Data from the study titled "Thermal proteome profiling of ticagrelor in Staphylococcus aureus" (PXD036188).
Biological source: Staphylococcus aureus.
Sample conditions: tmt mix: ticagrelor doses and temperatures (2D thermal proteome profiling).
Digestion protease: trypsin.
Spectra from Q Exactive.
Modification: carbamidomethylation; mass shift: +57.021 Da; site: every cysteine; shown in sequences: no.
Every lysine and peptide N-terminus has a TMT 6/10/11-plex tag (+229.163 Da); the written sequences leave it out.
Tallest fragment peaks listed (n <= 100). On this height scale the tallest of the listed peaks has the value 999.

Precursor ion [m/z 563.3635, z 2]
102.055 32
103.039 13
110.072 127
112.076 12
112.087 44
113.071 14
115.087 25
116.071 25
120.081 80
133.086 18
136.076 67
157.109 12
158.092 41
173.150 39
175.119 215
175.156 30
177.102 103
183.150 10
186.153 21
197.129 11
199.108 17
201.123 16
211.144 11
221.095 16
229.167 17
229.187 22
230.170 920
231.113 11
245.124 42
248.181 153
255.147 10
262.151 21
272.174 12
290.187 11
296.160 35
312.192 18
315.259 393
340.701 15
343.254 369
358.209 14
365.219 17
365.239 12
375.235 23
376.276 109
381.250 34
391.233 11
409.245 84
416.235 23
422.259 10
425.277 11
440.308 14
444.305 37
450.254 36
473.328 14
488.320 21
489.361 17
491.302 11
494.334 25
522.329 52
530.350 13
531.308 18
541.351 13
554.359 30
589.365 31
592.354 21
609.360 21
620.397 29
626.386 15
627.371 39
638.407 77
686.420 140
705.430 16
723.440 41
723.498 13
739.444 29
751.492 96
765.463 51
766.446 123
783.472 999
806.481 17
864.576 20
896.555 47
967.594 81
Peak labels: y(1) at 175.12 | y(2) at 262.15 | y(3) at 375.24 | y(4) at 488.32 | y(5) at 589.37 | y(6) at 686.42 | y(7) at 783.47 | b(1) at 343.25 | b(2) at 440.31 | b(4) at 638.41 | b(5) at 751.49 | b(6) at 864.58 | y(1)-18 at 157.11 | y(1)-17 at 158.09 | y(2)-17 at 245.12 | y(3)-17 at 358.21 | y(7)-18 at 765.46 | y(7)-17 at 766.45 | b(4)-18 at 620.40 | a(1) at 315.26 | a(5) at 723.50 | precursor-18^2 at 554.36 | internal PT at 199.11 | internal IS at 201.12 | internal PPT at 296.16 | internal PTI at 312.19 | internal PPTI at 409.25 | internal PTII at 425.28 | internal PPTII at 522.33 | internal PPTIIS at 609.36 | imm R-17 at 112.09 | cleaved tag at 230.17
Interpretation: IPPTIISR
Confidence: near certain, 99%
Lower-ranked matches: -
PTMs: only the fixed ones
Elemental formula: C49[13C]4H93N12[15N]O13
Error: +0.4 ppm
Bonds covered: 7 of 7
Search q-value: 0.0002
Measured neutral mass: 1124.712 Da